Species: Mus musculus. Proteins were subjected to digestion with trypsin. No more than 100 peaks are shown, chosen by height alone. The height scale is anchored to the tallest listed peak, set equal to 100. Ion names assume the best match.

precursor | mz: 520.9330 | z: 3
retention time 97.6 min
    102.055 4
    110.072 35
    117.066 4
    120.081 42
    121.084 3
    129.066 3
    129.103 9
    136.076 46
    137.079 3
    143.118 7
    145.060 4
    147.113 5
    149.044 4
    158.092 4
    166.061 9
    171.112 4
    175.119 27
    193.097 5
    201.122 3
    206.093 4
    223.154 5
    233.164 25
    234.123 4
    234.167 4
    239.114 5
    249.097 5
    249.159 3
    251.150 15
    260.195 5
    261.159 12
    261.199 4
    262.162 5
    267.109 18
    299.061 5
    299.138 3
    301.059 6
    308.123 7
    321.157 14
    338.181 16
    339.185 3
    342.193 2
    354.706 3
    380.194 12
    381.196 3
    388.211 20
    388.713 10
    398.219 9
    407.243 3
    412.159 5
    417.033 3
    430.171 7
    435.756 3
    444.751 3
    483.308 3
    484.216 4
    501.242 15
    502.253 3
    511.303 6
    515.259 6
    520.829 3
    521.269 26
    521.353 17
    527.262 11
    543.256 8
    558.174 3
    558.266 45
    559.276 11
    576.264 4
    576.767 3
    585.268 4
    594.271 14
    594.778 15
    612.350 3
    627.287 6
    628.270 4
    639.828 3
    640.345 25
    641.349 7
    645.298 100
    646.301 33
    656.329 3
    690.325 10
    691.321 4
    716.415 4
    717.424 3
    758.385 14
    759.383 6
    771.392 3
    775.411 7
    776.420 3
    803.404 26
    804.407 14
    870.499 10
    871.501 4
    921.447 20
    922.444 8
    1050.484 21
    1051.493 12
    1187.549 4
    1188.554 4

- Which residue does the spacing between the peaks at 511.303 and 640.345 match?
  It works out to 129.042, which fits glutamate (E) (residue mass 129.043).

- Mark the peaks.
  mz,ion
102.055,E immonium
110.072,H immonium
117.066,internal SG-CO
120.081,F immonium
121.084,F immonium 13C
136.076,Y immonium
137.079,Y immonium 13C
145.060,internal SG
158.092,y1-NH3
175.119,y1
201.122,internal IS
223.154,internal IH-CO
233.164,a2
234.167,a2 13C
239.114,internal HE-CO
249.097,internal HE-H2O
251.150,internal IH
261.159,b2
262.162,b2 13C
267.109,internal HE
308.123,internal SGY
321.157,y2-NH3
338.181,y2
339.185,y2 13C
380.194,internal IHE
381.196,internal IHE 13C
398.219,internal FIH
412.159,internal HEY-H2O
430.171,internal HEY
483.308,a4
484.216,y3-NH3
501.242,y3
511.303,b4
515.259,prec-NH3+++
527.262,internal FIHE
543.256,internal IHEY
558.266,y4
585.268,y9-H2O++
594.271,y9++
594.778,y9++ 13C
612.350,a5
627.287,y5-H2O
628.270,y5-NH3
640.345,b5
641.349,b5 13C
645.298,y5
646.301,y5 13C
758.385,y6
759.383,y6 13C
775.411,a6
776.420,a6 13C
803.404,b6
804.407,b6 13C
921.447,y7
922.444,y7 13C
1050.484,y8
1051.493,y8 13C
1187.549,y9
1188.554,y9 13C

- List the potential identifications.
  LFIHEYISGYYR
Posterior probability: 99%

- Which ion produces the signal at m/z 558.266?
  Ion: y4. m/z: 558.266. Corresponds to the last 4 residues (GYYR), charge 1+.

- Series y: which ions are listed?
  y1, y2, y3, y4, y5, y6, y7, y8 and y9.

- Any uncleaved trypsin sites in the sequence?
  None were missed.

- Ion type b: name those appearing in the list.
  b2, b4, b5 and b6.